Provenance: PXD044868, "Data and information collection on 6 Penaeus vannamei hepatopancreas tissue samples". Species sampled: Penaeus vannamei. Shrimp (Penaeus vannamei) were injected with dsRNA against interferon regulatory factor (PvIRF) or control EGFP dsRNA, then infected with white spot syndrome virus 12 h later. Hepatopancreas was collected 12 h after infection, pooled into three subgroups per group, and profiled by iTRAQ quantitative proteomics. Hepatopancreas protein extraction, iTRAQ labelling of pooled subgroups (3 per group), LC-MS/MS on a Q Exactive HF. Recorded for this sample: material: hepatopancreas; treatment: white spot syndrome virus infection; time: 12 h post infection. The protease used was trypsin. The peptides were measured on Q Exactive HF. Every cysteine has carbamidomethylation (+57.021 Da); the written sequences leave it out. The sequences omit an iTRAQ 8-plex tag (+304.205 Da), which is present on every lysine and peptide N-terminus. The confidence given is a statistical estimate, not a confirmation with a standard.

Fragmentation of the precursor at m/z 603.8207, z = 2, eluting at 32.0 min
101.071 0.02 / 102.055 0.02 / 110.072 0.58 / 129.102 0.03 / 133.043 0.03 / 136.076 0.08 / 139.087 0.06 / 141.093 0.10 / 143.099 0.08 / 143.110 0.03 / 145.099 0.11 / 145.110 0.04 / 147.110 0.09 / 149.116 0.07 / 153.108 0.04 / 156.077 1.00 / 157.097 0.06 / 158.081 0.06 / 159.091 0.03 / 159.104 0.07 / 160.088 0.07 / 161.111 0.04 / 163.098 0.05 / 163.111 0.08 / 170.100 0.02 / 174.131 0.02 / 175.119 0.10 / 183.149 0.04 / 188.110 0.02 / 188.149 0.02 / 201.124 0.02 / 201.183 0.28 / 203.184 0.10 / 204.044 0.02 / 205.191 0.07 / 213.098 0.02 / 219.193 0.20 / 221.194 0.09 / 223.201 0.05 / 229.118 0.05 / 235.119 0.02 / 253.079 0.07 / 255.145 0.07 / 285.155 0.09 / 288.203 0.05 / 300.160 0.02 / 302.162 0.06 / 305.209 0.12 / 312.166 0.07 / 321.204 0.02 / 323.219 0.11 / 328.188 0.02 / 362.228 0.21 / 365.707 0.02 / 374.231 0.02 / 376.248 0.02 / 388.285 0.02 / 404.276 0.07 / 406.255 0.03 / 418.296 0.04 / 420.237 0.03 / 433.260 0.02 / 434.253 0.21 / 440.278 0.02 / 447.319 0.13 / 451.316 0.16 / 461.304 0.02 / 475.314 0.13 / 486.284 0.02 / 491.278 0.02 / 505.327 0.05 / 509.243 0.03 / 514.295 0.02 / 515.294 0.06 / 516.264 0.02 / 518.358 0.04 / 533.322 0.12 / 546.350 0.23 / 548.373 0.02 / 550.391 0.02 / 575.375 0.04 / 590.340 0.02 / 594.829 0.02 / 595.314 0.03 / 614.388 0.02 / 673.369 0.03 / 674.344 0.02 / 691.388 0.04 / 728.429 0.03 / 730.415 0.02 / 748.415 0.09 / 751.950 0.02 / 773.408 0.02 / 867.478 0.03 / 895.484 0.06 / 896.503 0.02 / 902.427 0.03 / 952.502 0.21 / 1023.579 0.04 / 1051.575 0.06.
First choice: EVASGFGVH
Estimated confidence: 0.99
Modified residues: only the fixed ones
Elemental formula: C47[13C]7H83N14[15N]O16
Theoretical neutral mass: 1205.6347 Da
Precursor mass error: -6.5 ppm
Explained intensity: 37%
Backbone bonds with an ion: 7 of 8
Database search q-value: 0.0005
Protein's organism: Penaeus vannamei
Termini: one end was not made by the enzyme
Order taken from the database: A3-S4
Annotated peaks: 102.055 immonium E; 110.072 immonium H; 156.077 y1; 255.145 y2; 312.166 y3; 406.255 a1; 434.253 b1; 505.327 a2; 516.264 y5; 533.322 b2; 594.829 p-H2O²⁺; 595.314 p-NH3²⁺; 691.388 b4; 730.415 b5-H2O; 748.415 b5; 895.484 b6; 952.502 b7; 1023.579 a8; 1051.575 b8